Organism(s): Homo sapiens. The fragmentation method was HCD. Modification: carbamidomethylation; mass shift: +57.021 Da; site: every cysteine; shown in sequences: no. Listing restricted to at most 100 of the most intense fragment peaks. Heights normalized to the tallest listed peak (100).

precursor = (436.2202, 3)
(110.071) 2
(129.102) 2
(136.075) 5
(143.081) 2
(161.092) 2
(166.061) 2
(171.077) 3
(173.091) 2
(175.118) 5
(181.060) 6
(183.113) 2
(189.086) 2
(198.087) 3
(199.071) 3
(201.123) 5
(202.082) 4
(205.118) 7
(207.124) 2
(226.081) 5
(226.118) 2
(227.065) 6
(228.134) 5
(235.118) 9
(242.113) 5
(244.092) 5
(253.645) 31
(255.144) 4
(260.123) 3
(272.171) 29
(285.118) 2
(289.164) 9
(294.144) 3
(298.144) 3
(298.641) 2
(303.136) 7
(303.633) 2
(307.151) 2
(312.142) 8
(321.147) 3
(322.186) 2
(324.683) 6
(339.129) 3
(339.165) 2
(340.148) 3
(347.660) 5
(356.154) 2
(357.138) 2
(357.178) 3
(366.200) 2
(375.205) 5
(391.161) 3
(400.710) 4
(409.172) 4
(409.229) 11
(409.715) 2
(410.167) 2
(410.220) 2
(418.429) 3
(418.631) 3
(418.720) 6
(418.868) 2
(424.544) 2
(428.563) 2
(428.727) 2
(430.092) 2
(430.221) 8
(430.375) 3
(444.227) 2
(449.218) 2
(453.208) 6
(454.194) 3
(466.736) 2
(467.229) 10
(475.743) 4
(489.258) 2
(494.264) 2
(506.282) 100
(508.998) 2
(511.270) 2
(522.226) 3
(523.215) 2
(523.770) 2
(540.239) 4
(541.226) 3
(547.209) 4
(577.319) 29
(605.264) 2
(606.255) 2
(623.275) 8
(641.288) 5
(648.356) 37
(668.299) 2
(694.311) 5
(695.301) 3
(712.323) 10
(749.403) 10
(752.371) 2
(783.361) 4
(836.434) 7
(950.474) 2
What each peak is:
  175.118 y1
  272.171 y2
  409.229 y3
  205.118 y3 2+
  506.282 y4
  253.645 y4 2+
  577.319 y5
  289.164 y5 2+
  648.356 y6
  324.683 y6 2+
  749.403 y7
  375.205 y7 2+
  836.434 y8
  418.720 y8 2+
  950.474 y9
  475.743 y9 2+
  244.092 b2
  357.178 b3
  255.144 y2-NH3
  489.258 y4-NH3
  366.200 y7-H2O 2+
  409.715 y8-H2O 2+
  466.736 y9-H2O 2+
  467.229 y9-NH3 2+
  523.770 y10-NH3 2+
  226.081 b2-H2O
  227.065 b2-NH3
  339.165 b3-H2O
  340.148 b3-NH3
  453.208 b4-H2O
  454.194 b4-NH3
  540.239 b5-H2O
  541.226 b5-NH3
  641.288 b6-H2O
  712.323 b7-H2O
  783.361 b8-H2O
  430.221 precursor-H2O 3+
  143.081 internal-AA
  161.092 internal-ST-CO
  171.077 internal-ST-H2O
  173.091 internal-TA
  189.086 internal-ST
  202.082 internal-NS
  207.124 internal-PH-CO
  228.134 internal-LN
  235.118 internal-PH
  242.113 internal-STA-H2O
  260.123 internal-STA
  110.071 H immonium
  410.220 y8-H2O 2+ isotope
Interpretation: QDLNSTAAPHPR
Assignment confidence: near certain
Molecular formula: C54H87N19O19
Mass error: -2.9 ppm
Stretches of unproven order: Q1-D2